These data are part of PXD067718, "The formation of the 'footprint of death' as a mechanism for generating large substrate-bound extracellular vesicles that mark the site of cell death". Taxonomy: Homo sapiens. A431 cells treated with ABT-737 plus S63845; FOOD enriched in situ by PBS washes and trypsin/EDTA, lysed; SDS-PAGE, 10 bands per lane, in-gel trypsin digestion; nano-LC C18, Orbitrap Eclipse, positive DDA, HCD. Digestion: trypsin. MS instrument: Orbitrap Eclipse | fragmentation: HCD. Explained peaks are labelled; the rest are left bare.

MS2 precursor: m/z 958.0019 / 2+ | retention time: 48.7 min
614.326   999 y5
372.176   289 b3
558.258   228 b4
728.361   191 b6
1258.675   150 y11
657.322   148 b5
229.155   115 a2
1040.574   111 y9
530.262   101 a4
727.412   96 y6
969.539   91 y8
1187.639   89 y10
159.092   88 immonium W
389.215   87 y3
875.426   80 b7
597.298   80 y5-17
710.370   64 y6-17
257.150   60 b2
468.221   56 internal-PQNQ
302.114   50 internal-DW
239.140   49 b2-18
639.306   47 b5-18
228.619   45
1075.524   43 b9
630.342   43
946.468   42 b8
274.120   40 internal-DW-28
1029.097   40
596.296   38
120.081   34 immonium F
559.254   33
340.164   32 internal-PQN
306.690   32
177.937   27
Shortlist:
1) [Acetyl]-TIDWVAFAEIIPQNQK (confidence 90%)
Elemental formula: C89H135N21O26
Theoretical neutral mass: 1913.9887 Da
Matched intensity: 93%
Backbone bonds with an ion: 11 of 15
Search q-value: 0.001
Protein match: ATP synthase peripheral stalk subunit d, mitochondrial (ATP5PD, O75947)
Order not fixed by the main ion series: T1-I2, P12-Q13, N14-K16